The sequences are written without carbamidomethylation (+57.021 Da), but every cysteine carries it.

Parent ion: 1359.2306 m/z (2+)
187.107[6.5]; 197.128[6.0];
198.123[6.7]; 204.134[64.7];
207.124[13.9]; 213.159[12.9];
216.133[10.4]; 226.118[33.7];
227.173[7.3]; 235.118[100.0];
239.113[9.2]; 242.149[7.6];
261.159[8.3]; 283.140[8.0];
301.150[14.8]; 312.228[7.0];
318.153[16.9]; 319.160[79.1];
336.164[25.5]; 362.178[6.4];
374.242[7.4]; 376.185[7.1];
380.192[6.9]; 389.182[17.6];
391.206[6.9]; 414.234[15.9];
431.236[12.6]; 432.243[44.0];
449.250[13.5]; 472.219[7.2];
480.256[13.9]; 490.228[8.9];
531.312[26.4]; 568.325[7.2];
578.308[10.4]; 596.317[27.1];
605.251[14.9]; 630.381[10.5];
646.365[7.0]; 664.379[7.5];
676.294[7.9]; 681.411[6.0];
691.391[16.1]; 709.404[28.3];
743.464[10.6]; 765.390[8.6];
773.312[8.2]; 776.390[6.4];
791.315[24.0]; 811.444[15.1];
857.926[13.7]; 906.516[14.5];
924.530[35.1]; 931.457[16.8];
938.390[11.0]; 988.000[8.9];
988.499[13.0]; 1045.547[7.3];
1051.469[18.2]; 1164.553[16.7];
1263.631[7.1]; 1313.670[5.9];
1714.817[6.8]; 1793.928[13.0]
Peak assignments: 319.16: y3, 432.24: y4, 531.31: y5, 630.38: y6, 743.46: y7, 1793.93: y16, 216.13: b2, 664.38: b6, 811.44: b7, 924.53: b8, 857.93: b15 2+, 931.46: b16 2+, 988.00: b17 2+, 301.15: y3-H2O, 414.23: y4-H2O, 198.12: b2-H2O, 646.37: b6-H2O, 906.52: b8-H2O, 312.23: internal-LVV, 318.15: internal-PHT-H2O, 336.16: internal-PHT, 374.24: internal-LFL, 376.19: internal-DFI, 389.18: internal-PQY, 449.25: internal-PHTL, 490.23: internal-PQYT, 596.32: internal-PHTLF, 605.25: internal-PQYTD, 676.29: internal-PQYTDA, 709.40: internal-PHTLFL, 988.50: b17 2+ isotope
Top hit: SKPHTLFLPQYTDADFILVVLSGK[Formyl]
Chance of being right: 80%
Alternative assignments: SKPHTLFLPQYTDADFILVVLS[Formyl]GK (confidence 5%); SKPHTIFLPQYTDADFILVVLS[Formyl]GK (confidence 5%)
Observed mass: 2716.447 Da

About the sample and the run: Digest: trypsin. Fragmentation = HCD.